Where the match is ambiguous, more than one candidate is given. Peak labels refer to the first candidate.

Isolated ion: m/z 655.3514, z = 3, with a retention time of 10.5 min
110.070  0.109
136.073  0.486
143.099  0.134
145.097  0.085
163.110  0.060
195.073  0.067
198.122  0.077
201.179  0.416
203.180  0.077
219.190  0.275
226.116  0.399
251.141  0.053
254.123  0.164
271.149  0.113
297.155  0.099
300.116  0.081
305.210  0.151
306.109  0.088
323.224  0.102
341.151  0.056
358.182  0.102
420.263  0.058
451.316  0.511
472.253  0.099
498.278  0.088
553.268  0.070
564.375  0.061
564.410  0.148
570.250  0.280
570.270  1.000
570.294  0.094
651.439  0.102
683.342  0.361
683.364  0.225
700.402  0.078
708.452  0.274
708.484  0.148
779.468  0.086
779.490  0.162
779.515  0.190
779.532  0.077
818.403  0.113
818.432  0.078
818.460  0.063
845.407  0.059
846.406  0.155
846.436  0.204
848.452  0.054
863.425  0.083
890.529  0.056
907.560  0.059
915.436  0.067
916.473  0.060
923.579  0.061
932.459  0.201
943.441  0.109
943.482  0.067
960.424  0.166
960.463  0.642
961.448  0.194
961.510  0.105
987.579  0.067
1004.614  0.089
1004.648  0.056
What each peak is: 451.316 = y1 +K[iTRAQ8plex] | 564.410 = y2 +L | 651.439 = y3 +S | 708.452 = y4 +G | 779.490 = y5 +A | 907.560 = y6 +Q | 1004.614 = y7 +P | 271.149 = b2 +NR | 358.182 = b3 +S | 570.270 = b5 +PD | 683.342 = b6 +I | 846.406 = b7 +Y | 960.463 = b8 +N | 890.529 = y6-NH3 | 987.579 = y7-NH3 | 254.123 = b2-NH3 | 341.151 = b3-NH3 | 943.441 = b8-NH3 | 932.459 = a8 | 198.122 = int PQ-CO | 226.116 = int PQ | 297.155 = int PQA | 300.116 = int SPD | 136.073 = Y immonium | 305.210 = whole tag
Proposed peptide: NRSPDIYNPQAGSLK[iTRAQ8plex]
Probability: 0.99
Intensity explained: 56%
Backbone bonds with an ion: 12 of 14
Observed mass: 1963.032 Da
Order taken from the database: N1-R2, P4-D5

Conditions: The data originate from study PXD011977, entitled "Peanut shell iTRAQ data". Sample species: Arachis hypogaea. Sample conditions: run type: fraction series; material: shell; extract: high-pH reversed-phase peptide fraction; itraq channels: mixed treatment conditions. The peptides result from digestion with trypsin. Source instrument: TripleTOF 5600.